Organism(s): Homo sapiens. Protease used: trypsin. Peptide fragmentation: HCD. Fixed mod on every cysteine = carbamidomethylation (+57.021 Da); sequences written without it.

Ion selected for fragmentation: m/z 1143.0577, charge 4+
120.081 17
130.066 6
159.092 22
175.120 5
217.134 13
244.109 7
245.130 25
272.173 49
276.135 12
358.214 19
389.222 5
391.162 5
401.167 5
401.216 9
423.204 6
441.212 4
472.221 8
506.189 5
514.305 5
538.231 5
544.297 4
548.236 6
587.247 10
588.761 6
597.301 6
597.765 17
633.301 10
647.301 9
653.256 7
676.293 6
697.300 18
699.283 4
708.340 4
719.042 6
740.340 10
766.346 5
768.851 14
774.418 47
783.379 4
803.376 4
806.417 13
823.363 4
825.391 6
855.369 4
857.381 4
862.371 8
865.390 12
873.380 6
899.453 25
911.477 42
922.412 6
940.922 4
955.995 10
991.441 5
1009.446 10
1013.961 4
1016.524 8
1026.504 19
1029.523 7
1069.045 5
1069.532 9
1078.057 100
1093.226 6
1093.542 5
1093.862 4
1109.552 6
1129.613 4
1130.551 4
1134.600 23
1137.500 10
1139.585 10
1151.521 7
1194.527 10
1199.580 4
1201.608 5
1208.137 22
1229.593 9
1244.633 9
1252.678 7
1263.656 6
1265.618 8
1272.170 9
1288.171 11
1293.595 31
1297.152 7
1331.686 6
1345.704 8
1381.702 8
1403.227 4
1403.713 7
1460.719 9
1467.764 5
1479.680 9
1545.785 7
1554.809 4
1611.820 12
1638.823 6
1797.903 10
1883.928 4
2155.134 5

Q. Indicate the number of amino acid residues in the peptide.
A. 39 amino acid residues.

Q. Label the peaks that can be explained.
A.
175.120,y1
272.173,y2
401.216,y3
514.305,y4
774.418,y6
911.477,y7
1026.504,y8
1139.585,y9
1252.678,y10
1467.764,y12
1554.809,y13
1611.820,y14
806.417,y14^2+
1797.903,y15
899.453,y15^2+
955.995,y16^2+
1029.523,y17^2+
1078.057,y18^2+
719.042,y18^3+
1134.600,y19^2+
1208.137,y20^2+
1272.170,y21^2+
1345.704,y22^2+
1460.719,y24^2+
1545.785,y26^2+
1638.823,y27^2+
697.300,b5
865.390,b7
922.412,b8
1009.446,b9
1137.500,b10
1194.527,b11
597.765,b11^2+
1293.595,b12
647.301,b12^2+
1479.680,b13
740.340,b13^2+
768.851,b14^2+
825.391,b15^2+
1013.961,b18^2+
1151.521,b20^2+
1069.045,y18-H2O^2+
1263.656,y21-NH3^2+
633.301,b5-CH4SO
991.441,b9-H2O
588.761,b11-H2O^2+
1229.593,b12-CH4SO
217.134,PF-CO internal
244.109,WG internal
245.130,PF internal
276.135,FQ internal
358.214,FLP internal
389.222,QFL internal
391.162,DFQ internal
401.167,GLDD internal
423.204,FQF internal
441.212,PAGSQ internal
472.221,WGLD internal
506.189,DDFQ internal
538.231,DFQF internal
544.297,PFIW internal
120.081,imm F
159.092,imm W

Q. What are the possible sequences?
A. {"TYRM(+15.99)EPAGSQGVWGLDDFQFLPFIWGSSQLIDHPYLEPR": "99%"}

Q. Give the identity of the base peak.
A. Ion: y18^2+. m/z: 1078.057. Corresponds to the last 18 residues (PFIWGSSQLIDHPYLEPR), charge 2+.